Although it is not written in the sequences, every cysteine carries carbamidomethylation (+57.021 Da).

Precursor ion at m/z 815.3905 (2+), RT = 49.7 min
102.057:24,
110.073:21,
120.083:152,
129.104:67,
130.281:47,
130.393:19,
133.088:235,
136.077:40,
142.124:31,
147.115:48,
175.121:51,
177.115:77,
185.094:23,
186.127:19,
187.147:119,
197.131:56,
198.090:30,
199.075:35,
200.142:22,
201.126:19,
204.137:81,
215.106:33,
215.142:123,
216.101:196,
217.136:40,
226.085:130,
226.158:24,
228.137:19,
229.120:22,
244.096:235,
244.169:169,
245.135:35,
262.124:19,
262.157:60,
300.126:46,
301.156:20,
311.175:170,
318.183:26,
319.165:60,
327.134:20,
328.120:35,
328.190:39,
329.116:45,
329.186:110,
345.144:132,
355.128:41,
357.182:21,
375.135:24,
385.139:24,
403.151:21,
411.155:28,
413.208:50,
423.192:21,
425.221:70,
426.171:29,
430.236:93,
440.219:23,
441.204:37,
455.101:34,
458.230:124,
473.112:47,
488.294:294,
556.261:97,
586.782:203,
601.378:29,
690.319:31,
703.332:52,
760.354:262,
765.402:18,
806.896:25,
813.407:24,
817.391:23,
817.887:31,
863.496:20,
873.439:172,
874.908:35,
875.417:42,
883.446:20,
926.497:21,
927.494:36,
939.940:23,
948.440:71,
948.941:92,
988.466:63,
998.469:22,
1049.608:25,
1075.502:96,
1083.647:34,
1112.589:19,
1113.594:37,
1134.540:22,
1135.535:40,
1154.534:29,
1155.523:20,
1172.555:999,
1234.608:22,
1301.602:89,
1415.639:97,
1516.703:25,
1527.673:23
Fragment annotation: y(1) (175.121) | y(2) (262.157) | y(3) (425.221) | y(4) (556.261) | y(5) (703.332) | y(6) (760.354) | y(7) (873.439) | y(8) (988.466) | y(9) (1075.502) | y(10) (1172.555) | y(10)++ (586.782) | y(11) (1301.602) | y(12) (1415.639) | y(13) (1516.703) | b(2) (215.142) | b(3) (329.186) | b(4) (458.230) | y(10)-H2O (1154.534) | y(10)-NH3 (1155.523) | b(2)-H2O (197.131) | b(3)-H2O (311.175) | b(4)-H2O (440.219) | b(4)-NH3 (441.204) | a(2) (187.147) | a(4) (430.236) | int(PS) (185.094) | int(TN-H2O) (198.090) | int(DL-CO) (201.126) | int(TN) (216.101) | int(NE-H2O) (226.085) | int(DL) (229.120) | int(NE) (244.096) | int(PSD) (300.126) | int(LGF) (318.183) | int(TNE-H2O) (327.134) | int(TNE) (345.144) | int(PSDL) (413.208) | immonium E (102.057) | immonium F (120.083) | immonium Y (136.077)
What it could be:
1. ITNEPSDLGFMYSR | 0.99
Mods: none
Elemental formula: C71H108N18O24S
Mass error: +9.8 ppm
Intensity explained: 63%
Bonds covered: 13 of 13
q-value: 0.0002
Protein match: VOC family protein (RAK27_16720, A0AAW9JXI1)
Position in protein: 102-115
Precursor neutral mass: 1628.766 Da
Order not fixed by the main ion series: none

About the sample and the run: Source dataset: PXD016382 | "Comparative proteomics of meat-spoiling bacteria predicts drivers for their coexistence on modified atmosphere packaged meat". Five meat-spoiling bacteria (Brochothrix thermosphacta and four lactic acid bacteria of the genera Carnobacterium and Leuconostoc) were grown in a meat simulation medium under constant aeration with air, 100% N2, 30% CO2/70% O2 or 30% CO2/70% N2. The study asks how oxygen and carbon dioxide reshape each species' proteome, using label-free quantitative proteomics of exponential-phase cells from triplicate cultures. Sample details: material: bacterial cells; medium: meat simulation medium; time: exponential growth phase. Proteolysis was carried out with trypsin. Instrument and fragmentation method: Q Exactive HF-X, HCD.